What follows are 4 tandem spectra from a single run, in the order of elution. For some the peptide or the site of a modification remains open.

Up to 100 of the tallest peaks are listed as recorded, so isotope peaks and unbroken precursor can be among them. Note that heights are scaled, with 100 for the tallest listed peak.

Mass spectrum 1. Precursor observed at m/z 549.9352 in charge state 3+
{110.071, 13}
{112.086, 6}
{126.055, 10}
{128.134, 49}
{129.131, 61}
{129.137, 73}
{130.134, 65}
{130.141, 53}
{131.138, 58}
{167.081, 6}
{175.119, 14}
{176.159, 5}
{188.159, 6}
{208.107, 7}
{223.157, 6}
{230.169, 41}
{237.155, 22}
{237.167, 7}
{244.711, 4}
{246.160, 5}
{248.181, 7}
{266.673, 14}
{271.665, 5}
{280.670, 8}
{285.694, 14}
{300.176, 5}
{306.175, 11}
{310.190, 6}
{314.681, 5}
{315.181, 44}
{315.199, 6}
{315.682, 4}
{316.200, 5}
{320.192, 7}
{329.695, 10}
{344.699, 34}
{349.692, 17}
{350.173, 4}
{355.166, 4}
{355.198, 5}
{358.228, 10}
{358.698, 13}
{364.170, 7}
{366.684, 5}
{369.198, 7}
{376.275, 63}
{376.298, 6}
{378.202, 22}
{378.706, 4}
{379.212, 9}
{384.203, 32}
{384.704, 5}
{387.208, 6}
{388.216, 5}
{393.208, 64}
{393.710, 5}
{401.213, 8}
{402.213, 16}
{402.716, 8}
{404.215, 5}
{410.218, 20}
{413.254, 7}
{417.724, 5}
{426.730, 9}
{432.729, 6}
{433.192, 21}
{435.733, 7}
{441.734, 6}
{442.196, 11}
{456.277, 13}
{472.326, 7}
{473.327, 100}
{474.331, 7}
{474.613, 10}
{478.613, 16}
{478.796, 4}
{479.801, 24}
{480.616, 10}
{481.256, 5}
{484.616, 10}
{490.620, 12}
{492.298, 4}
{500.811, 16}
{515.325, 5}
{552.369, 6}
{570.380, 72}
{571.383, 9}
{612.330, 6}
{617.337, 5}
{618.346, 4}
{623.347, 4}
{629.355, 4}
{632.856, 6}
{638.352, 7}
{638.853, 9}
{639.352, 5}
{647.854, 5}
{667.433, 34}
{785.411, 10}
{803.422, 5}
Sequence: [TMT6plex]-SRSS[Phospho]SS[Phospho]PPPK[TMT6plex]
Match probability: 80%
Close rivals: [TMT6plex]-SRS[Phospho]SSS[Phospho]PPPK[TMT6plex] (20%)
Interpreted peaks for the leading candidate: 376.275 y1 +K[TMT6plex]; 473.327 y2 +P; 237.167 y2²⁺; 570.380 y3 +P; 285.694 y3²⁺; 667.433 y4 +P; 237.155 b2²⁺ +[TMT6plex]-SR; 280.670 b3²⁺ +S; 364.170 b4²⁺ +S[Phospho]; 552.369 y3-H2O; 456.277 b2-NH3; 271.665 b3-H2O²⁺; 629.355 b4-H3PO4; 315.181 b4-H3PO4²⁺; 355.166 b4-H2O²⁺; 358.698 b5-H3PO4²⁺; 442.196 b6-H3PO4²⁺; 112.086 immonium R-NH3; 230.169 whole tag; 128.134 reporter; 129.131 reporter; 129.137 reporter; 130.134 reporter; 130.141 reporter; 131.138 reporter; 315.682 b4-H3PO4²⁺ iso1; 474.331 y2 iso1; 571.383 y3 iso1

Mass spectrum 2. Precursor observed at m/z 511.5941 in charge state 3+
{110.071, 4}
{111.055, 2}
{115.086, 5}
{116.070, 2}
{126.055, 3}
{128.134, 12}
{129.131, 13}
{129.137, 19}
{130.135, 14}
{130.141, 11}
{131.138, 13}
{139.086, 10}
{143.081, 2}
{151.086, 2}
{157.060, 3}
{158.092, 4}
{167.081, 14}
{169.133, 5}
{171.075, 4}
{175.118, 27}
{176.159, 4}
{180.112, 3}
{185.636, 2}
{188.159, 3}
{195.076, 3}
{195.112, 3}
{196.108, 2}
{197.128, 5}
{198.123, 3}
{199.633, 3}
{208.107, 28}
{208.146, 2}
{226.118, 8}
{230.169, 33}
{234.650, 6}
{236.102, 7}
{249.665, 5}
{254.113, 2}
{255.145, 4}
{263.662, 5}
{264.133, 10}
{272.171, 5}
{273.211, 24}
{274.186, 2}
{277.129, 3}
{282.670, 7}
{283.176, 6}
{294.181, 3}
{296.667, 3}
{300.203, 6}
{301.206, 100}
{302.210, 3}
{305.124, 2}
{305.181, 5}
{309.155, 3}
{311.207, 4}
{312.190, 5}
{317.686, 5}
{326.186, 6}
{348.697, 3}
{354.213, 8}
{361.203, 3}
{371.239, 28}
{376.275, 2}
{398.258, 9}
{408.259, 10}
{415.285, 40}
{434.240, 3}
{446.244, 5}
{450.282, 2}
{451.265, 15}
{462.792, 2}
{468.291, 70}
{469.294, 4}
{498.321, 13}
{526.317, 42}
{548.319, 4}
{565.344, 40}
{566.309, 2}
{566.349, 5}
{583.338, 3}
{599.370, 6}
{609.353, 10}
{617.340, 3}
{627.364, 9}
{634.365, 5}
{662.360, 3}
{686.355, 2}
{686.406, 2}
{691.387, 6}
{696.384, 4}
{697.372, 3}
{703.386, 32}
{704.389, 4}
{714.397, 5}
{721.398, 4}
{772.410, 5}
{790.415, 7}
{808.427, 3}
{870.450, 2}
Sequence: [TMT6plex]-APQTSSS[Phospho]PPPVR
Match probability: 98%
Interpreted peaks: 175.118 y1 +R; 274.186 y2 +V; 371.239 y3 +P; 468.291 y4 +P; 234.650 y4²⁺; 565.344 y5 +P; 283.176 y5²⁺; 301.206 b1 +[TMT6plex]-A; 398.258 b2 +P; 526.317 b3 +Q; 627.364 b4 +T; 714.397 b5 +S; 158.092 y1-NH3; 354.213 y3-NH3; 450.282 y4-H2O; 451.265 y4-NH3; 548.319 y5-NH3; 634.365 y6-H3PO4; 317.686 y6-H3PO4²⁺; 721.398 y7-H3PO4; 361.203 y7-H3PO4²⁺; 808.427 y8-H3PO4; 609.353 b4-H2O; 696.384 b5-H2O; 697.372 b5-NH3; 870.450 b7-H3PO4; 273.211 a1; 498.321 a3; 599.370 a4; 686.406 a5; 169.133 internal-PV-CO; 195.112 internal-PP; 197.128 internal-PV; 198.123 internal-PQ-CO; 226.118 internal-PQ; 294.181 internal-PPV; 230.169 whole tag; 128.134 reporter; 129.131 reporter; 129.137 reporter; 130.135 reporter; 130.141 reporter; 131.138 reporter; 302.210 b1 iso1; 469.294 y4 iso1; 566.349 y5 iso1

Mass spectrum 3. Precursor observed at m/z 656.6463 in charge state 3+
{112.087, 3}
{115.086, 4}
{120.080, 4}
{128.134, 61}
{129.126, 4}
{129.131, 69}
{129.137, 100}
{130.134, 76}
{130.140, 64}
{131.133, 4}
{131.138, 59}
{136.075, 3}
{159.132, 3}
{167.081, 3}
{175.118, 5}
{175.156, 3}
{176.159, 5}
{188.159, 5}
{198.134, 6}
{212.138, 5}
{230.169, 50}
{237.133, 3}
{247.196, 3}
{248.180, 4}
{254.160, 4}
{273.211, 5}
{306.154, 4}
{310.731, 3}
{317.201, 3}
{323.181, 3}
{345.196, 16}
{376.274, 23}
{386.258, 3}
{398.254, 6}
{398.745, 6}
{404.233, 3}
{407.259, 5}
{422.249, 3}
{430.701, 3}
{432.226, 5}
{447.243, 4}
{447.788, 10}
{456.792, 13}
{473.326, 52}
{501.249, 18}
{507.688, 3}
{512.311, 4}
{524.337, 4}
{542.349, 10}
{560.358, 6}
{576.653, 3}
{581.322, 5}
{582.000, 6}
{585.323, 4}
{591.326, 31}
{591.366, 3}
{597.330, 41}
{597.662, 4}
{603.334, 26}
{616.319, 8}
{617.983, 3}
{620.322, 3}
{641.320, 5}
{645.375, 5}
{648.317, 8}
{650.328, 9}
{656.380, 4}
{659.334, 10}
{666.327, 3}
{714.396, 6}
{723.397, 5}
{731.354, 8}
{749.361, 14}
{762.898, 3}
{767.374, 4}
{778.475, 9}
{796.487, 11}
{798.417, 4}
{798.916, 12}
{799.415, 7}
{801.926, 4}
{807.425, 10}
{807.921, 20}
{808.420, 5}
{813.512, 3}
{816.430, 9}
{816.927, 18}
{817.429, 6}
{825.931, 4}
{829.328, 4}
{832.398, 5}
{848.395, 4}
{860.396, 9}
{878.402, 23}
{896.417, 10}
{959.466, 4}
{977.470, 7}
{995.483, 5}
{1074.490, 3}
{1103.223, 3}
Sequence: [TMT6plex]-DSS[Phospho]FTEVPRS[Phospho]PK[TMT6plex]
Match probability: 50%
Close rivals: [TMT6plex]-DSSFT[Phospho]EVPRS[Phospho]PK[TMT6plex] (45%)
Interpreted peaks for the leading candidate: 376.274 y1 +K[TMT6plex]; 473.326 y2 +P; 447.243 y5²⁺ +PRS[Phospho]; 345.196 b1 +[TMT6plex]-D; 432.226 b2 +S; 542.349 y3-H3PO4; 398.254 y5-H3PO4²⁺; 447.788 y6-H3PO4²⁺; 512.311 y7-H3PO4²⁺; 501.249 b3-H3PO4; 648.317 b4-H3PO4; 749.361 b5-H3PO4; 829.328 b5-H2O; 878.402 b6-H3PO4; 977.470 b7-H3PO4; 317.201 a1; 404.233 a2; 112.087 immonium R-NH3; 120.080 immonium F; 230.169 whole tag; 128.134 reporter; 129.126 reporter; 129.131 reporter; 129.137 reporter; 130.134 reporter; 130.140 reporter; 131.133 reporter; 131.138 reporter

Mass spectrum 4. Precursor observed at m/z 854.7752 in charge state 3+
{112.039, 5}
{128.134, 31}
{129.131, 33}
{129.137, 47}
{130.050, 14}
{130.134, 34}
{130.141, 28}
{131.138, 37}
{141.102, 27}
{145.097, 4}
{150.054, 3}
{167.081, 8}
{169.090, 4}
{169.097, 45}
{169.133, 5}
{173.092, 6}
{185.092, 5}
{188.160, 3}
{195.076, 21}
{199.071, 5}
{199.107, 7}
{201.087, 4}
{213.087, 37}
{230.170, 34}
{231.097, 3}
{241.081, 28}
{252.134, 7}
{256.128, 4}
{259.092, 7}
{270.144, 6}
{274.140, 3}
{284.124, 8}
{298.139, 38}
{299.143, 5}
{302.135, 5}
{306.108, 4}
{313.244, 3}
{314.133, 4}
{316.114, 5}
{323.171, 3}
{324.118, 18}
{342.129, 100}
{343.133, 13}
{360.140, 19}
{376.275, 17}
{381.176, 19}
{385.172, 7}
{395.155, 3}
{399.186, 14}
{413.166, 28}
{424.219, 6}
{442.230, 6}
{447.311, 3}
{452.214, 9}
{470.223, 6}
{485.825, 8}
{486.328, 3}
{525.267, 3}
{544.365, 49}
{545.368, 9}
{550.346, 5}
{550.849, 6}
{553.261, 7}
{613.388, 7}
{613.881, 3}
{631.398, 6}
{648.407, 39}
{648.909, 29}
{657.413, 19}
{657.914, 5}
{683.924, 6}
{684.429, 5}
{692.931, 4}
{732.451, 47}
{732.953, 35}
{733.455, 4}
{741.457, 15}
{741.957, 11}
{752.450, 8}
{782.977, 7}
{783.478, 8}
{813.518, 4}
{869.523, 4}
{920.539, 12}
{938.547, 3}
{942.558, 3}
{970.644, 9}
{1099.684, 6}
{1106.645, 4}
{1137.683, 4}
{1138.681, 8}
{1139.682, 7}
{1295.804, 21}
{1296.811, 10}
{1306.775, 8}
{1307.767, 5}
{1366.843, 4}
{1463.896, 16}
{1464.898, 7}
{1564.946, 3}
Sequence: [Acetyl]-SETAPAETATPAPVEK[TMT6plex]S[Phospho]PAK[TMT6plex]
Match probability: 99%
Interpreted peaks: 376.275 y1 +K[TMT6plex]; 447.311 y2 +A; 544.365 y3 +P; 259.092 b2 +[Acetyl]-SE; 360.140 b3 +T; 613.388 y4-H3PO4; 970.644 y5-H3PO4; 485.825 y5-H3PO4²⁺; 1099.684 y6-H3PO4; 550.346 y6-H3PO4²⁺; 1295.804 y8-H3PO4; 648.407 y8-H3PO4²⁺; 1366.843 y9-H3PO4; 683.924 y9-H3PO4²⁺; 1463.896 y10-H3PO4; 732.451 y10-H3PO4²⁺; 1564.946 y11-H3PO4; 782.977 y11-H3PO4²⁺; 241.081 b2-H2O; 342.129 b3-H2O; 413.166 b4-H2O; 231.097 a2; 141.102 internal-AP-CO; 145.097 internal-TA-CO; 169.097 internal-AP; 173.092 internal-TA; 199.107 internal-TP; 201.087 internal-AE; 252.134 internal-TAP-H2O; 256.128 internal-TAT-H2O; 270.144 internal-TAP; 274.140 internal-TAT; 284.124 internal-ETA-H2O; 298.139 internal-PAE; 302.135 internal-ETA; 399.186 internal-ETAP; 470.223 internal-PAETA; 525.267 internal-K[TMT6plex]S[Phospho]; 230.170 whole tag; 128.134 reporter; 129.131 reporter; 129.137 reporter; 130.134 reporter; 130.141 reporter; 131.138 reporter; 299.143 internal-PAE iso1; 343.133 b3-H2O iso1; 486.328 y5-H3PO4²⁺ iso1; 545.368 y3 iso1; 550.849 y6-H3PO4²⁺ iso1; 648.909 y8-H3PO4²⁺ iso1; 684.429 y9-H3PO4²⁺ iso1; 732.953 y10-H3PO4²⁺ iso1; 733.455 y10-H3PO4²⁺ iso2; 783.478 y11-H3PO4²⁺ iso1; 1296.811 y8-H3PO4 iso1; 1464.898 y10-H3PO4 iso1

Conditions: Taxonomy: Homo sapiens. The sample: material: biliary tract cancer cells; strain: KKU-055; time: 30 min; extract: Fe(III)-IMAC phosphopeptide enrichment. Proteins were proteolysed with trypsin. Data acquired on Q Exactive.